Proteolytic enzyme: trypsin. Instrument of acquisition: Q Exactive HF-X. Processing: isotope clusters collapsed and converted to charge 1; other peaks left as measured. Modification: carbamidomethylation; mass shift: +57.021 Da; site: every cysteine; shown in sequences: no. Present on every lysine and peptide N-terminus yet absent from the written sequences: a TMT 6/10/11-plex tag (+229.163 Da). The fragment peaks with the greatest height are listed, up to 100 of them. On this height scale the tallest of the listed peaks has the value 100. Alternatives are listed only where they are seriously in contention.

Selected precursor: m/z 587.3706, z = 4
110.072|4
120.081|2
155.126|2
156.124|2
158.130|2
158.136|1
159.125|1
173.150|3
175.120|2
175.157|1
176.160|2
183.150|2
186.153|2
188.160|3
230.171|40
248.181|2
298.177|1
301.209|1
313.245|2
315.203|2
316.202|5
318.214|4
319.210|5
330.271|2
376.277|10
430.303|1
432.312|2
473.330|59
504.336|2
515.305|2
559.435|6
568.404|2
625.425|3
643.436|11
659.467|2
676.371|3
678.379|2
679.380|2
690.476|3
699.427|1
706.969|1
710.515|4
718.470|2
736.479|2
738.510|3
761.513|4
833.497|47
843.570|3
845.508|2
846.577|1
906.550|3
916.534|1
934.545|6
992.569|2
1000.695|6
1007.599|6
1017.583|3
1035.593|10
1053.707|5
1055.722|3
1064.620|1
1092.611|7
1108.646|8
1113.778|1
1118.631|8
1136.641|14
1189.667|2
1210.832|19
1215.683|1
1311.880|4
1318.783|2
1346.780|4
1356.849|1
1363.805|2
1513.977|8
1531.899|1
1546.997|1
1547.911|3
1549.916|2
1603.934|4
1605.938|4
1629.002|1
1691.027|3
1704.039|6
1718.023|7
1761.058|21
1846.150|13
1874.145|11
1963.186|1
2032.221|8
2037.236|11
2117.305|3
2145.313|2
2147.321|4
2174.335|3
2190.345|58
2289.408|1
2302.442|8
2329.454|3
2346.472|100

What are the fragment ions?
376.277 [y1 +K], 473.330 [y2 +P], 643.436 [y4 +GI], 1000.695 [y5 +K], 1113.778 [y6 +L], 1210.832 [y7 +P], 1311.880 [y8 +T], 706.969 [y9(2+) +T], 1513.977 [y10 +T], 1629.002 [y11 +D], 718.470 [b2 +KM], 833.497 [b3 +D], 934.545 [b4 +T], 1035.593 [b5 +T], 1136.641 [b6 +T], 1346.780 [b8 +PL], 1704.039 [b9 +K], 1761.058 [b10 +G], 1874.145 [b11 +I], 568.404 [y3-18], 625.425 [y4-18], 916.534 [b4-18], 1017.583 [b5-18], 1118.631 [b6-18], 1215.683 [b7-18], 559.435 [a1], 690.476 [a2], 906.550 [a4], 1007.599 [a5], 1108.646 [a6], 1318.783 [a8], 1846.150 [a11], 2346.472 [parent], 738.510 [int PLKGI], 230.171 [tag ion]

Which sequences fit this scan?
KMDTTTPLKGIPK (confidence 99%)

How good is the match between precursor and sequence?
With a calculated m/z of 587.3705, the error comes to +0.2 ppm.